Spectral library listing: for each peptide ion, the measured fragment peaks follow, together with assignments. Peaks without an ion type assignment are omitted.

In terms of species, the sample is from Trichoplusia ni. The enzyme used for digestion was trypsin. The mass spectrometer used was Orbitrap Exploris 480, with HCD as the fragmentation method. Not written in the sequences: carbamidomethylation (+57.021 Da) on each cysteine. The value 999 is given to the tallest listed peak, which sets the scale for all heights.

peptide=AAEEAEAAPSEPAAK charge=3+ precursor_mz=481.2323
129.102 305 y1-H2O
130.086 156 y1-NH3
143.081 267 b2
147.113 255 y1
218.150 140 y2
240.135 125 int AAP
258.144 114 y5++
272.124 282 b3
296.125 70 int PSE-H2O
312.120 201 int AEE-H2O
314.135 133 int PSE
330.129 234 int AEE
343.163 71 int AEAA
350.187 743 y7++
383.157 127 b4-H2O
386.239 676 y4
401.168 240 b4
454.190 95 b5-H2O
459.171 88 int EEAE
472.205 150 b5
515.284 100 y5
553.263 95 int PSEPAA
583.243 80 b6-H2O
601.244 272 b6
602.312 465 y6
672.287 128 b7
681.358 87 y7-H2O
699.367 999 y7
770.403 83 y8
841.444 70 y9
Probability: 99%

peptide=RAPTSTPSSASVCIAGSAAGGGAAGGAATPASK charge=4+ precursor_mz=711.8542
129.066 91 int AG
133.043 136 imm. C(cam)
186.087 101 int AGG
198.087 125 int AGS-H2O
216.098 63 int AGS
234.145 151 y2
243.109 61 int AGGG
246.127 173 int CI-CO
256.129 89 int PAS
257.125 62 int AAGG
274.122 69 int CI
287.135 72 int AGSA
345.160 66 int CIA
402.234 999 y4
434.218 92 b9-H2O++
469.738 165 b10-H2O++
503.282 310 y5
513.251 238 b11-H2O++
522.260 185 b11++
562.789 170 b12-H2O++
574.319 258 y6
596.315 70 b6-H2O
597.302 81 b6-NH3
614.326 612 b6
642.806 72 b13-H2O++
645.358 104 y7
651.806 119 b13++
671.319 87 y18-NH3++
702.378 411 y8
706.350 60 y19-H2O++
708.354 61 b14++
734.868 71 b15-H2O++
741.389 57 y9-H2O
759.400 890 y9
798.410 109 b8
830.437 461 y10
842.411 67 b18-H2O++
867.434 64 b9-H2O
885.445 116 b9
956.481 196 b10
958.493 152 y12
1015.516 157 y13
1025.501 353 b11-H2O
1043.512 190 b11
1072.538 305 y14
1114.590 86 a12
1142.584 299 b12
1143.582 333 y15
1302.614 152 b13
Probability: 99%

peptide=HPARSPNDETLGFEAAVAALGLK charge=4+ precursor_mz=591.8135
120.081 839 imm. F
129.102 71 y1-H2O
130.086 42 y1-NH3
143.081 40 int AA
143.118 115 int LG-CO
147.113 100 y1
171.113 90 int LG
177.102 79 int GF-CO
205.097 52 int GF
235.119 131 b2
242.150 110 int AAV
260.197 52 y2
277.118 63 int FE
313.187 101 int AAVA
317.218 171 y3
336.226 48 y7++
430.301 115 y4
438.208 57 b8++
501.339 198 y5
502.729 78 b9++
544.248 130 b10-H2O++
553.255 250 b10++
572.376 587 y6
600.791 53 b11-H2O++
601.293 54 b11-H2O++ isotope
609.796 190 b11++
629.303 145 b12-H2O++
638.307 999 b12++
671.445 405 y7
702.836 56 b13-H2O++
711.841 347 b13++
742.482 310 y8
767.357 74 b14-H2O++
767.860 77 b14-H2O++ isotope
776.363 452 b14++
802.874 54 b15-H2O++
811.881 161 b15++
812.383 178 b15++ isotope
813.519 255 y9
838.392 31 b16-H2O++
847.399 95 b16++
875.403 34 b8
942.560 64 y10
1275.606 68 b12
Probability: 99%

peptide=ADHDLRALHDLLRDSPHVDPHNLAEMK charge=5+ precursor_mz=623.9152
129.102 148 y1-H2O
130.086 108 y1-NH3
147.113 182 y1
207.124 75 int PH-CO
235.118 197 int PH
253.093 44 int DH
278.153 237 y2
349.161 56 int PHN
421.712 244 y7++
439.156 99 b4
461.233 55 y8-H2O++
462.245 36 int PHNL
470.239 972 y8++
478.233 46 y4
533.283 38 int PHNLA
572.778 65 b10++
576.963 63 b15+++
591.317 57 y5
609.314 57 b16+++
655.001 132 b17+++
662.325 117 int PHNLAE
688.025 33 b18+++
705.360 259 y6
726.367 999 b19+++
821.425 65 b14++
842.419 119 y7
855.935 36 b15-H2O++
864.943 63 b15++
939.470 86 y8
981.998 58 b17++
1144.547 36 b10
Probability: 99%

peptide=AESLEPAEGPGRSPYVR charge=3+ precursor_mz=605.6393
155.081 42 int GP
169.097 53 int PA
173.092 270 a2
173.128 153 int SL-CO
175.119 135 y1
201.087 243 b2
201.124 71 int SL
270.108 87 b3-H2O
288.119 110 b3
383.191 43 b4-H2O
401.201 39 b4
486.258 42 y9-NH3++
494.770 215 y9++
559.290 36 y10++
594.809 69 y11++
634.826 48 y12-NH3++
643.336 999 y12++
698.852 53 y13-H2O++
699.353 80 y13-H2O++ isotope
707.857 298 y13++
764.399 160 y14++
799.405 50 y15-NH3++
807.916 523 y15++
Probability: 99%